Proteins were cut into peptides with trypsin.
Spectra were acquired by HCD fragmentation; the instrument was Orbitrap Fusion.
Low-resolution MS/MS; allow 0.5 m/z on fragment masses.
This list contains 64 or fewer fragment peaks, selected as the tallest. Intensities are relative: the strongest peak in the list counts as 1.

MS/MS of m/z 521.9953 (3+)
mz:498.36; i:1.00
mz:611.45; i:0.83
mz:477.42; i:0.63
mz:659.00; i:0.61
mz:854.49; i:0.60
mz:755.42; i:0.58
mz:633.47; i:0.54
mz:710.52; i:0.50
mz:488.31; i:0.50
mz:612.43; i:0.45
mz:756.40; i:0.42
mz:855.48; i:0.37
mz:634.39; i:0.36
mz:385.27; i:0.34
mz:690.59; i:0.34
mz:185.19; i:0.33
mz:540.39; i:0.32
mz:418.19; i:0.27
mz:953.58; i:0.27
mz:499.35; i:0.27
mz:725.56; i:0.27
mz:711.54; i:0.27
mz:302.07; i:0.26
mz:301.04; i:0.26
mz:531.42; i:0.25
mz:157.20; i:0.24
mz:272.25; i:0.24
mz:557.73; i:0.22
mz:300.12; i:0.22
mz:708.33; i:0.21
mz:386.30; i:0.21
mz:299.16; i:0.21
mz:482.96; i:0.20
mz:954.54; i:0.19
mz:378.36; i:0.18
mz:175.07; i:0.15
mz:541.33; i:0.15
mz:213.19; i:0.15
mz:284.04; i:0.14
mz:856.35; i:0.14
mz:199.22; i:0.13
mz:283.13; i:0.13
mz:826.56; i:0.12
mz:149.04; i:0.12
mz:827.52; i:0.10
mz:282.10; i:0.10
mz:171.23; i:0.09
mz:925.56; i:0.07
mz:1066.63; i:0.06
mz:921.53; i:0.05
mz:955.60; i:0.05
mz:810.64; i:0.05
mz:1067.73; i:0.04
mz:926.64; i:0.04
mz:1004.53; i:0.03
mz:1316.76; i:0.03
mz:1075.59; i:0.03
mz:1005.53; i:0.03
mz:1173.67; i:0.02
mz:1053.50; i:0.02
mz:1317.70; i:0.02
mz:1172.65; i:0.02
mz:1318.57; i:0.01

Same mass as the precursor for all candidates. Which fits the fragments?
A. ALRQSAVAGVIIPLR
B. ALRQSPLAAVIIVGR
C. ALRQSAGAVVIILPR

C fits best. Totals of matched b and y ions: 13 for A, 6 for B and 16 for C.

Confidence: very high, 99%
Annotation: 498.36 y4 | 611.45 y5 | 477.42 b10++ | 854.49 b9 | 755.42 b8 | 710.52 y6 | 855.48 b9 iso1 | 385.27 y3 | 690.59 y13++ | 185.19 b2 | 953.58 b10 | 499.35 y4 iso1 | 711.54 y6 iso1 | 157.20 a2 | 272.25 y2 | 954.54 b10 iso1 | 378.36 b8++ | 175.07 y1 | 171.23 b3++ | 925.56 a10 | 1066.63 b11 | 1067.73 b11 iso1